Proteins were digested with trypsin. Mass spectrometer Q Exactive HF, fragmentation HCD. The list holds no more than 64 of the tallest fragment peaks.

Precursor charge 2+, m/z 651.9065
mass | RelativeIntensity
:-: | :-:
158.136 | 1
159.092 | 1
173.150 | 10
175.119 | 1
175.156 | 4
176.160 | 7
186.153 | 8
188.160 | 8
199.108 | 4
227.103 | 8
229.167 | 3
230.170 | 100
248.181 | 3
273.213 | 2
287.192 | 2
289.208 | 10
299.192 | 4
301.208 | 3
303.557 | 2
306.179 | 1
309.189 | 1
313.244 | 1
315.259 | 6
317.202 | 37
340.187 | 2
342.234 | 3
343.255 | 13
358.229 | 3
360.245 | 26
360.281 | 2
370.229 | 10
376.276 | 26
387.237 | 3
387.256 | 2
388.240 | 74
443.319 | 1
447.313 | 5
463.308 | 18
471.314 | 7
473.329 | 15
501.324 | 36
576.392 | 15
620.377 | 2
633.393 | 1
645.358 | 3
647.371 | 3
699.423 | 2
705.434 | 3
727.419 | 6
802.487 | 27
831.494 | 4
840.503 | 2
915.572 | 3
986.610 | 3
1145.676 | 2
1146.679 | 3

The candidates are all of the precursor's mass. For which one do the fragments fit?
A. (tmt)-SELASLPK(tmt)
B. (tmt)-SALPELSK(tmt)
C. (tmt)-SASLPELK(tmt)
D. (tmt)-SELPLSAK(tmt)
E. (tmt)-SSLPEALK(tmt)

Answer B: (tmt)-SALPELSK(tmt). For the b and y ions, the match counts are 4 for A, 12 for B, 6 for C, 4 for D and 3 for E.

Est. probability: 0.99
Annotation: 199.108 is internal PE-CO | 227.103 is internal PE | 230.170 is intact tag | 289.208 is a1 | 317.202 is b1 | 340.187 is internal LPE | 360.245 is a2 | 370.229 is b2-H2O | 376.276 is y1 | 388.240 is b2 | 463.308 is y2 | 473.329 is a3 | 501.324 is b3 | 576.392 is y3 | 699.423 is a5 | 705.434 is y4 | 727.419 is b5 | 802.487 is y5 | 840.503 is b6 | 915.572 is y6 | 986.610 is y7